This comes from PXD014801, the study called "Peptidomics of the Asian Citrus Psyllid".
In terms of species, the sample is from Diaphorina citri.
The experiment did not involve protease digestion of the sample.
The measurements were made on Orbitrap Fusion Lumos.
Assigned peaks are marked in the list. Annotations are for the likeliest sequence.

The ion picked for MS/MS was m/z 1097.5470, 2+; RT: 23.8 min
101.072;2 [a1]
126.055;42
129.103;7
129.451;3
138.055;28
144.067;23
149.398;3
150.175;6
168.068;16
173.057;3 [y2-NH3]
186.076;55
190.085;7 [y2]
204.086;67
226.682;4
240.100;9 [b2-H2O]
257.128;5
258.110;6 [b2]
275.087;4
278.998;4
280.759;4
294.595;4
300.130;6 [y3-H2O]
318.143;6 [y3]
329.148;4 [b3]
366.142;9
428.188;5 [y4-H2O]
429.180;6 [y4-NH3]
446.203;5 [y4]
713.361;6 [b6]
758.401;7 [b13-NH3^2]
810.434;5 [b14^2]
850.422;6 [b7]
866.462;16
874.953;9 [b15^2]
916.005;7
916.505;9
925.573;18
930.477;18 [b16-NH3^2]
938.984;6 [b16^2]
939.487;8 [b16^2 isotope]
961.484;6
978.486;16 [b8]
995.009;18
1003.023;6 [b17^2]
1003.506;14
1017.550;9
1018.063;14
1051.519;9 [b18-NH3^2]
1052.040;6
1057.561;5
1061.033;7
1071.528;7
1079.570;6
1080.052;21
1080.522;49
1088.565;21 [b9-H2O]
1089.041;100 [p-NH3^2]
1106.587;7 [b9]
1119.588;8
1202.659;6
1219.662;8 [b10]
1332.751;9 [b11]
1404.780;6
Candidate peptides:
- QEAIDRHQKLLAESEQQNG, 0.99
Modified residues: none | Formula: C90H148N30O34 | Calculated mass: 2193.0774 Da | Precursor error: +0.9 ppm | Backbone bonds with an ion: 12 of 18 | Protein: ATP synthase F1 subunit epsilon (LOC103517300, A0A1S3DF84) | Residues: 92-110 | Organism: Diaphorina citri | Neutral mass: 2193.079 Da